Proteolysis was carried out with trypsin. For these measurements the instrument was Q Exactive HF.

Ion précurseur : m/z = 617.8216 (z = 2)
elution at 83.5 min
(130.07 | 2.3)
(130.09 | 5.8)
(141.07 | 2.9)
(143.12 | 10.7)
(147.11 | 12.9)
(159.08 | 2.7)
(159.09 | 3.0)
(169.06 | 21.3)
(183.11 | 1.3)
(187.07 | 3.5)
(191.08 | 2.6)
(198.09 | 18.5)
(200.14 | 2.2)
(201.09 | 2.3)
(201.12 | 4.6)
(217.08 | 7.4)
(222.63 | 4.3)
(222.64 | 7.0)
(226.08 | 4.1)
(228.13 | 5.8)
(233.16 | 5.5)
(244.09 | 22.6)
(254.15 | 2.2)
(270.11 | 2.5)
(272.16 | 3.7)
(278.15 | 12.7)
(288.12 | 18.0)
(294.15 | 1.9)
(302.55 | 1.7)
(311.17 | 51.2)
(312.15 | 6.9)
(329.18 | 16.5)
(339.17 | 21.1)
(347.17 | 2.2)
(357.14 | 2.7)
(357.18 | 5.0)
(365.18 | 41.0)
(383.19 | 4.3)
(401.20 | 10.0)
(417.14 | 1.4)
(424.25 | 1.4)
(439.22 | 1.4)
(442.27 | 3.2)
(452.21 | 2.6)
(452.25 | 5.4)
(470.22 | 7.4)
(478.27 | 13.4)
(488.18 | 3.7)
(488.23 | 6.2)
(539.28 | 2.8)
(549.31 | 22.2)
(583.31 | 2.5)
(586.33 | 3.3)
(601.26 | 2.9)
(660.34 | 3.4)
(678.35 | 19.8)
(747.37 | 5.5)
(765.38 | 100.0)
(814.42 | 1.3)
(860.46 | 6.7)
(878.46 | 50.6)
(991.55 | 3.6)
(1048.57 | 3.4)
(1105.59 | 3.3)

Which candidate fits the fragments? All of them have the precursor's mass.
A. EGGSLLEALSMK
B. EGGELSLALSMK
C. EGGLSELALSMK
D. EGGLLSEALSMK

EGGLLSEALSMK (D). In terms of matched b and y ions, the counts are 11 for A, 10 for B, 12 for C and 15 for D.

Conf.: 0.99
Identified fragments: 130.09 is y1-NH3 | 147.11 is y1 | 159.08 is a2 | 169.06 is b2-H2O | 183.11 is int(LS-H2O) | 187.07 is b2 | 201.09 is int(EA) | 201.12 is int(LS) | 217.08 is int(SE) | 226.08 is b3-H2O | 228.13 is int(GGL) | 244.09 is b3 | 254.15 is int(ALS-H2O) | 270.11 is int(SEA-H2O) | 272.16 is int(ALS) | 278.15 is y2 | 288.12 is int(SEA) | 329.18 is a4 | 339.17 is b4-H2O | 347.17 is y3-H2O | 357.18 is b4 | 365.18 is y3 | 383.19 is y7²⁺ | 401.20 is int(LSEA) | 452.25 is b5-H2O | 478.27 is y4 | 539.28 is b6-H2O | 549.31 is y5 | 660.34 is y6-H2O | 678.35 is y6 | 747.37 is y7-H2O | 765.38 is y7 | 860.46 is y8-H2O | 878.46 is y8 | 991.55 is y9 | 1048.57 is y10 | 1105.59 is y11